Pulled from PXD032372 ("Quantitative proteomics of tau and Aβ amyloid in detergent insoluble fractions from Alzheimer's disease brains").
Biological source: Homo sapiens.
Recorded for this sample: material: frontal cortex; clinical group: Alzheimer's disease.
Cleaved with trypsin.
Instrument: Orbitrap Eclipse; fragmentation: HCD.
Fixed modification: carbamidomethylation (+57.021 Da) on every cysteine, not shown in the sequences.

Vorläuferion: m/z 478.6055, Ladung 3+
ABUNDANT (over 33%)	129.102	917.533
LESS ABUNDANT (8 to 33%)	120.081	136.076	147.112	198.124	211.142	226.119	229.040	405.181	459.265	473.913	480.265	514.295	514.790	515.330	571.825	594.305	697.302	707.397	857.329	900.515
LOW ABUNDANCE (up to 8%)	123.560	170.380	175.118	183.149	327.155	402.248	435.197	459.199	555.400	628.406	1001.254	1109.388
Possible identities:
#1 YKPQPLINHAPR | near certain, 99%
Formula: C66H104N20O16
Monoisotopic mass: 1432.7939 Da
Error: +0.5 ppm
Intensity explained: 35%
Cleavages seen: 6 of 11
Source protein: Cyclin-dependent kinase 17 (CDK17, Q00537)
Position in protein: 430-441
Fragment ions:
* 136.076 = immonium Y
* 175.118 = y1
* 459.265 = y8(2+)
* 480.265 = y4
* 514.790 = y9-NH3(2+)
* 571.825 = y10(2+)
* 594.305 = y5
* 707.397 = y6
* 900.515 = y8-NH3
* 917.533 = y8